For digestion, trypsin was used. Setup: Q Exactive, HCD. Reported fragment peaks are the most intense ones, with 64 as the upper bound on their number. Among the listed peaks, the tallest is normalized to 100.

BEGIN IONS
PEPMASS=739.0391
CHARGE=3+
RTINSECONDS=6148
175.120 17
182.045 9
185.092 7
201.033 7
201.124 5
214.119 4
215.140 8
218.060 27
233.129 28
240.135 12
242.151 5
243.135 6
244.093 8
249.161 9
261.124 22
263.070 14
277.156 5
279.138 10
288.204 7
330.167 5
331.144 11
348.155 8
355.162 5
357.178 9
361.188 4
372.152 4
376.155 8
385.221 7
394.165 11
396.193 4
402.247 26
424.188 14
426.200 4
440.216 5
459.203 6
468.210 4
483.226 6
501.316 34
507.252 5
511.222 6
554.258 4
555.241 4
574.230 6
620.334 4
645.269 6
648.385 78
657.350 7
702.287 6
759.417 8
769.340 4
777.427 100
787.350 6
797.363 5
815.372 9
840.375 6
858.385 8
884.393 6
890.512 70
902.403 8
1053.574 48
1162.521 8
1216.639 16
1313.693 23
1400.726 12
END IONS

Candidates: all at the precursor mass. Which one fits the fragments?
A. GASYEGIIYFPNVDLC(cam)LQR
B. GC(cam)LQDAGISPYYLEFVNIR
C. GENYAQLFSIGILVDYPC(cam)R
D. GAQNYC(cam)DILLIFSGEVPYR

Best fit: B
Matched b and y ion counts: 1 for A, 21 for B, 1 for C and 1 for D.

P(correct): 99%
Peak identities: y1 at 175.120; int(SP) at 185.092; int(IS) at 201.124; int(VN) at 214.119; int(LE-CO) at 215.140; b2 at 218.060; int(PY-CO) at 233.129; int(LQ) at 242.151; int(LE) at 243.135; int(QD) at 244.093; int(YL-CO) at 249.161; int(PY) at 261.124; int(YL) at 277.156; y2 at 288.204; b3 at 331.144; int(SPY) at 348.155; int(LQD) at 357.178; int(FVN) at 361.188; int(QDAG) at 372.152; y3-NH3 at 385.221; y3 at 402.247; int(PYY) at 424.188; int(YYL) at 440.216; b4 at 459.203; y4 at 501.316; int(SPYY) at 511.222; b5 at 574.230; b6 at 645.269; y5 at 648.385; y10^2+ at 657.350; b7 at 702.287; y6-H2O at 759.417; y6 at 777.427; b8-H2O at 797.363; b8 at 815.372; b9-H2O at 884.393; y7 at 890.512; b9 at 902.403; y8 at 1053.574; b11 at 1162.521; y9 at 1216.639; y10 at 1313.693; y11 at 1400.726